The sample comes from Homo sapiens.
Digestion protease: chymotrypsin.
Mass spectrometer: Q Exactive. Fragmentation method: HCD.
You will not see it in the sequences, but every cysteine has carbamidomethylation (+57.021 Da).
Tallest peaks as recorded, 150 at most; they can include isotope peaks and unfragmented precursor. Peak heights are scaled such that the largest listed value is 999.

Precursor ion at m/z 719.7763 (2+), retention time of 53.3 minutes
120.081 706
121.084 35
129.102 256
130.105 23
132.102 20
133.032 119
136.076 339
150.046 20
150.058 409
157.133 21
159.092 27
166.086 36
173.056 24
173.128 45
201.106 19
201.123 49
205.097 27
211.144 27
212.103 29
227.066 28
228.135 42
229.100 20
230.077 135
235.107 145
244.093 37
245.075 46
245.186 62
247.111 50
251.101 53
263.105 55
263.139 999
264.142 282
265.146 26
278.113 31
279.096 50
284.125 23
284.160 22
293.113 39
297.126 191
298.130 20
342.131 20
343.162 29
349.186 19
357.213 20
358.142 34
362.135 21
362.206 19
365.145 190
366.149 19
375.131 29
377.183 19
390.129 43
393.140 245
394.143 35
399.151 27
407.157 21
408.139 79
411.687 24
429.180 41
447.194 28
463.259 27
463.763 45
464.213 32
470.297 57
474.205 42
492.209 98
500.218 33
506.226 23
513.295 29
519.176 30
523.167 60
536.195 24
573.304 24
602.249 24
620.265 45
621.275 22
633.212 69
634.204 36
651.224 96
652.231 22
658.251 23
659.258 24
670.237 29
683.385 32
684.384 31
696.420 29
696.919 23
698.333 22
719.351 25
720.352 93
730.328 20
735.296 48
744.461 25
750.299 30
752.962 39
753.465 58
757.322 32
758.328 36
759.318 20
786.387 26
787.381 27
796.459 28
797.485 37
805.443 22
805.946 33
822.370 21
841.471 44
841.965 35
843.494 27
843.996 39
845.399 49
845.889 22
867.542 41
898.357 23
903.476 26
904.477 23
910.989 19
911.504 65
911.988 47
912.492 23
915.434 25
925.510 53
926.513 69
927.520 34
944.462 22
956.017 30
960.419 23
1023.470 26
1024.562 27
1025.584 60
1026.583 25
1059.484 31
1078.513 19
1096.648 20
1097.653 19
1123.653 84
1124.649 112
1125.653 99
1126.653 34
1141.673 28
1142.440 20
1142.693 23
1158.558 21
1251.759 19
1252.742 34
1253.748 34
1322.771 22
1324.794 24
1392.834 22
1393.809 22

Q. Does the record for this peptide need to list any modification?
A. Nope.

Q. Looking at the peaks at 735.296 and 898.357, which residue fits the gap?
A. The spacing of 163.061 matches tyrosine (Y), whose residue mass is 163.063.

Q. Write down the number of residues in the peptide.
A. Residues: 12.

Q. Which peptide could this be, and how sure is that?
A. DGGYVQDYEDFM
Certainty: very high
Not ruled out: nothing close

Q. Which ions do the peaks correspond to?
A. 150.058 y1 | 297.126 y2 | 173.056 b2 | 230.077 b3 | 393.140 b4 | 492.209 b5 | 620.265 b6 | 735.296 b7 | 898.357 b8 | 394.143 y3-H2O | 375.131 b4-H2O | 365.145 a4 | 464.213 a5 | 278.113 int GGY | 343.162 int VQD | 377.183 int GGYV | 390.129 int DYE-H2O | 407.157 int QDY | 408.139 int DYE | 506.226 int YVQD | 523.167 int DYED | 536.195 int QDYE | 120.081 Imm-F | 136.076 Imm-Y | 121.084 Imm-F 13C | 298.130 y2 13C | 366.149 a4 13C

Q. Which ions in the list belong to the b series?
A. b2, b3, b4, b5, b6, b7 and b8.

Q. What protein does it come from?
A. Eukaryotic translation initiation factor 3 subunit J (EIF3J, O75822), residues 247 to 258.